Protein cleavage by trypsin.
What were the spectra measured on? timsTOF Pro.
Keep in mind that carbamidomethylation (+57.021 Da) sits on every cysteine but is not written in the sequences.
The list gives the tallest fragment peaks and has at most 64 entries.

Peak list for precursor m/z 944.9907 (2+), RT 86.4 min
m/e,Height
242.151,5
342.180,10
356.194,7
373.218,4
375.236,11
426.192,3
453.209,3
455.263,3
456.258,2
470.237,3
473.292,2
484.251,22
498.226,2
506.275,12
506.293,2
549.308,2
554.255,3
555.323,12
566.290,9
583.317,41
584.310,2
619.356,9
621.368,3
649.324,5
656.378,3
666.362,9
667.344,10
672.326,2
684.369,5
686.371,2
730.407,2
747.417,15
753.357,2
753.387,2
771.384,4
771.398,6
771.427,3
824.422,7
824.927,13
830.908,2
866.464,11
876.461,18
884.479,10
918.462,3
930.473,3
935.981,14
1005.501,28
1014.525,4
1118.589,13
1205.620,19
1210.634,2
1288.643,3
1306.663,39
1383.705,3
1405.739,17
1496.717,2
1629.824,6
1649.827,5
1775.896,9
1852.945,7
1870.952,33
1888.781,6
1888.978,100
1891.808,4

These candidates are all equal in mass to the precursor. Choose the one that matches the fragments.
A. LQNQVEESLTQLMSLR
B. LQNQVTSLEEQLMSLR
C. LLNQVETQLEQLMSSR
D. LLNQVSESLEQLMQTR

B = LQNQVTSLEEQLMSLR.

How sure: secure, 99%
Explained peaks: b2 = 242.151, internal NQV = 342.180, b3 = 356.194, y3 = 375.236, a4 = 456.258, internal QNQV = 470.237, b4 = 484.251, y4 = 506.275, a5 = 555.323, b5-NH3 = 566.290, b5 = 583.317, y5 = 619.356, b6-H2O = 666.362, b6-NH3 = 667.344, b6 = 684.369, y6 = 747.417, b7-H2O = 753.387, b7 = 771.398, y14(2+) = 824.422, y14(2+)+i = 824.927, b8-H2O = 866.464, y7 = 876.461, b8 = 884.479, parent-H2O(2+) = 935.981, y8 = 1005.501, y9 = 1118.589, y10 = 1205.620, y11-H2O = 1288.643, y11 = 1306.663, b12 = 1383.705, y12 = 1405.739, y14-H2O = 1629.824, y15 = 1775.896, parent = 1888.978